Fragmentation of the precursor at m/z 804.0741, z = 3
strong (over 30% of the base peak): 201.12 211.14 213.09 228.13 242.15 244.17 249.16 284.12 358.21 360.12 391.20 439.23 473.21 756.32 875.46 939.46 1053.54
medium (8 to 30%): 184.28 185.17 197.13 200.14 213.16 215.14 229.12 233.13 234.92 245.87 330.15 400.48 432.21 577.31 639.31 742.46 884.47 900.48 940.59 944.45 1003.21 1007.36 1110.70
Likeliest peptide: IQFTPDM[Oxidation]LPADLIGTM[Oxidation]IYNPK
ID confidence: strong, 90%
Calculated mass: 2409.1960 Da
Precursor mass error: +1.9 ppm
Matched intensity: 45%
Bonds covered: 5 of 20
Source protein: Magnesium chelatase, subunit I, putative (CT0063, Q8KGA5)
Position in protein: 80-100
Species: Chlorobaculum tepidum
Measured neutral mass: 2409.200 Da
Order taken from the database: I1-Q2, F3-I13, G14-T15, M16-Y18, P20-K21
Assignments: 242.15 [b2], 244.17 [y2], 284.12 [internal-PAD], 939.46 [y8], 358.21 [y3], 360.12 [internal-PDM[Oxidation]], 875.46 [y8-CH4SO], 473.21 [internal-PDM[Oxidation]L], 391.20 [y6++], 944.45 [b8-H2O]

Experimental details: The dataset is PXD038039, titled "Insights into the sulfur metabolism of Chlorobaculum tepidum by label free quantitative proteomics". Origin (species): Chlorobaculum tepidum TLS. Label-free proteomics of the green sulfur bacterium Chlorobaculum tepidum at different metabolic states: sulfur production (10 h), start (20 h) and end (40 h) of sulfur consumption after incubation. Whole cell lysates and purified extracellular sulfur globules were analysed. Sample details: material: whole cell lysate; time: 40 hours post incubation. The proteins underwent trypsin digestion. Fragmented using HCD.